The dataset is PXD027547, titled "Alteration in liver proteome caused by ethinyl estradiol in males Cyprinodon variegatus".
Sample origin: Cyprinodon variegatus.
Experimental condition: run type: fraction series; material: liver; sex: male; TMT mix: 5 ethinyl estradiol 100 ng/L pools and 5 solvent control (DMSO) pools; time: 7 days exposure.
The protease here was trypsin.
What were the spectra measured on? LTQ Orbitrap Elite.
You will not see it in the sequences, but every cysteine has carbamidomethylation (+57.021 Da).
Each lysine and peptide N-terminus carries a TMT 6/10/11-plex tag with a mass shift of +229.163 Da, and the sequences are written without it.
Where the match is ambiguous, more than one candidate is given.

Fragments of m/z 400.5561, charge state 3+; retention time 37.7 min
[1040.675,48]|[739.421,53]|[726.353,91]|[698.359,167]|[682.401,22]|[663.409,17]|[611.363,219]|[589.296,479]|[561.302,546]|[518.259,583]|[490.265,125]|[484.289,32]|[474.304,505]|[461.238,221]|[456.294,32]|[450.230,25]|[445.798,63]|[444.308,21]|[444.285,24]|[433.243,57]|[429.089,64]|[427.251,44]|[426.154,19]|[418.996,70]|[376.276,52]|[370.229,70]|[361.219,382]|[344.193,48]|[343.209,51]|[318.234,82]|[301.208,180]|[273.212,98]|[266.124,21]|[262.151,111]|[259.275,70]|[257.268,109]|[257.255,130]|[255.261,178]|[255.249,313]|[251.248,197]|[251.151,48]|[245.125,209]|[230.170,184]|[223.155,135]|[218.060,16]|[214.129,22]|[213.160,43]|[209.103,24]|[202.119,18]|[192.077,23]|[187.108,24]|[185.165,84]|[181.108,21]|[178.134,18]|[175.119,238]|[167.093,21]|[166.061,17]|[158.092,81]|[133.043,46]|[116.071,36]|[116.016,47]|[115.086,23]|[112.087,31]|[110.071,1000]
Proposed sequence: ACGAHIVSR 0.99
Mods: only the fixed ones; Calculated monoisotopic mass: 1198.6444 Da; Error: +1.8 ppm; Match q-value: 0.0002; Order not fixed by the main ion series: none
Ion assignments:
[1040.675,48] n/a|[739.421,53] y7|[726.353,91] b5|[698.359,167] a5|[682.401,22] y6|[663.409,17] n/a|[611.363,219] y5|[589.296,479] b4|[561.302,546] a4|[518.259,583] b3|[490.265,125] a3|[484.289,32] n/a|[474.304,505] y4|[461.238,221] b2|[456.294,32] y4-H2O|[450.230,25] y8++|[445.798,63] n/a|[444.308,21] n/a|[444.285,24] n/a|[433.243,57] a2|[429.089,64] n/a|[427.251,44] n/a|[426.154,19] CGAH internal|[418.996,70] n/a|[376.276,52] n/a|[370.229,70] n/a|[361.219,382] y3|[344.193,48] y3-NH3|[343.209,51] y3-H2O|[318.234,82] n/a|[301.208,180] b1|[273.212,98] a1|[266.124,21] GAH internal|[262.151,111] y2|[259.275,70] n/a|[257.268,109] n/a|[257.255,130] n/a|[255.261,178] n/a|[255.249,313] n/a|[251.248,197] n/a|[251.151,48] HI internal|[245.125,209] y2-NH3|[230.170,184] whole tag|[223.155,135] HI-CO internal|[218.060,16] CG internal|[214.129,22] n/a|[213.160,43] IV internal|[209.103,24] AH internal|[202.119,18] n/a|[192.077,23] n/a|[187.108,24] VS internal|[185.165,84] IV-CO internal|[181.108,21] AH-CO internal|[178.134,18] n/a|[175.119,238] y1|[167.093,21] n/a|[166.061,17] n/a|[158.092,81] y1-NH3|[133.043,46] C(cam) immonium|[116.071,36] n/a|[116.016,47] n/a|[115.086,23] n/a|[112.087,31] R-NH3 immonium|[110.071,1000] H immonium